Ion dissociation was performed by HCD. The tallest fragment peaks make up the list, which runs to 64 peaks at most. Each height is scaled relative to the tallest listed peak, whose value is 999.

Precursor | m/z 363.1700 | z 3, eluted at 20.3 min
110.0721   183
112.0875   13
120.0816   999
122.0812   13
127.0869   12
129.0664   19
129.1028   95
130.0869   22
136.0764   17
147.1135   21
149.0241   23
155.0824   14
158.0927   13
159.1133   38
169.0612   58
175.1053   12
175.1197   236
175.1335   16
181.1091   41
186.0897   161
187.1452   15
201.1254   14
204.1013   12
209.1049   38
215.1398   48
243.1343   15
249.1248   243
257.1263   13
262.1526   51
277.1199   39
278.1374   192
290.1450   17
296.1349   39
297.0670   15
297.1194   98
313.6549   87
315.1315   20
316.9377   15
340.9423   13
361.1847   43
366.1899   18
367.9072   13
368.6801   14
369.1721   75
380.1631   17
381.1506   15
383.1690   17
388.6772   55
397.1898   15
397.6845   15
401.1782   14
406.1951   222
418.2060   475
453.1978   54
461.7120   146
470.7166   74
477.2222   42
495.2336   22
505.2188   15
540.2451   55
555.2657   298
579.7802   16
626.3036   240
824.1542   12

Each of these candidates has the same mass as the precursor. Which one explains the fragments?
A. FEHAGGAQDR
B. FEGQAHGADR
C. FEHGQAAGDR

Answer: B
b and y ions that find a matching peak: 6 for A, 11 for B and 6 for C.

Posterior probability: 99%
Labelled peaks: 120.08 [imm. F], 418.21 [y4], 555.27 [y5], 249.12 [a2], 626.30 [y6], 175.12 [y1], 406.20 [y8^2], 278.14 [y5^2], 110.07 [imm. H], 186.09 [int(GQ)], 461.71 [y9-H2O^2], 297.12 [int(EGQ-H2O)], 313.65 [y6^2], 369.17 [y7-NH3^2], 470.72 [y9^2], 361.18 [y3], 181.11 [int(AH-CO)], 277.12 [b2], 209.10 [int(AH)], 315.13 [int(EGQ)], 129.07 [int(GA)], 290.15 [y2], 397.68 [y8-NH3^2], 381.15 [int(HGAD)], 397.19 [y8-H2O^2], 368.68 [y7-H2O^2], 401.18 [y4-NH3], 158.09 [y1-NH3], 112.09 [imm. R-NH3], 257.13 [int(GQA)]